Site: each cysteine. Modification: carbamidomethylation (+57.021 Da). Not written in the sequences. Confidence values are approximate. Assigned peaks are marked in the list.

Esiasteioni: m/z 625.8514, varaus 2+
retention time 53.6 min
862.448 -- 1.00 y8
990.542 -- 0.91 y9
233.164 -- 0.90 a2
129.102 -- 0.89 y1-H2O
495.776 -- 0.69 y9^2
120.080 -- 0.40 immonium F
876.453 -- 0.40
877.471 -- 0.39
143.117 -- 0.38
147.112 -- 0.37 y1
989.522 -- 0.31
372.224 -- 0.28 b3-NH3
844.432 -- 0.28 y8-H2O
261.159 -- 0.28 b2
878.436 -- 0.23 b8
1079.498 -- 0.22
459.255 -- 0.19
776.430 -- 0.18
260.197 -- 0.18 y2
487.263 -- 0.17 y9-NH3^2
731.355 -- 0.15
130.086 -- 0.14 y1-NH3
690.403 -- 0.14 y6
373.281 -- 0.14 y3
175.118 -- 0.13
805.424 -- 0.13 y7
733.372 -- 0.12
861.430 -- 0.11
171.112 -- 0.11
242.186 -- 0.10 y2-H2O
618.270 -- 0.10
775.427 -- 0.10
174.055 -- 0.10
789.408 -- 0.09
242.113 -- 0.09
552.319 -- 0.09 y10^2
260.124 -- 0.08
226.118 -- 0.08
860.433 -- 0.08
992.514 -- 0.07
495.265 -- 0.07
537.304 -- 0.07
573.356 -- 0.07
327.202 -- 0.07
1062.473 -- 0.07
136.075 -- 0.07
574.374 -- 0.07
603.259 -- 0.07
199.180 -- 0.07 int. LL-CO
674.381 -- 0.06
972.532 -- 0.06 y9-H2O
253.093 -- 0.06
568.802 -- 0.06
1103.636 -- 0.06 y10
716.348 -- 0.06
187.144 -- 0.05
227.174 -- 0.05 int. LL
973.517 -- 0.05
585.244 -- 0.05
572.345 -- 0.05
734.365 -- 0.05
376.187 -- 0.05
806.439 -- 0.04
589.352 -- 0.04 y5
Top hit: FLKGDTTDLLK (confidence 99%)
Modifications: none
Chemical formula: C57H95N13O18
Theoretical neutral mass: 1249.6918 Da
Error: -2.8 ppm
Share of listed intensity explained: 62%
Bonds covered: 9 of 10
Protein: Centromere/kinetochore protein zw10 homolog (ZW10, O43264)
Residues: 380-390
Measured neutral mass: 1249.688 Da
Stretches of unproven order: T7-D8

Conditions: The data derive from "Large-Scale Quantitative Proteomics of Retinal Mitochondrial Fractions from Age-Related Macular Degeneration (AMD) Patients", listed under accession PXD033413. Organism of origin: Homo sapiens. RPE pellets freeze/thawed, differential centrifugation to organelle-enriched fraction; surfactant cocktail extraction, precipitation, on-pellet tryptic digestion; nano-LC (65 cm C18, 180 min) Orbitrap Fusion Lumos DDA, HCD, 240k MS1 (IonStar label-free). The sample: material: retinal pigment epithelium, organelle-enriched fraction; clinical group: early AMD (Minnesota Grading System stage 2). Digestion enzyme: trypsin. Recorded on Orbitrap Fusion Lumos.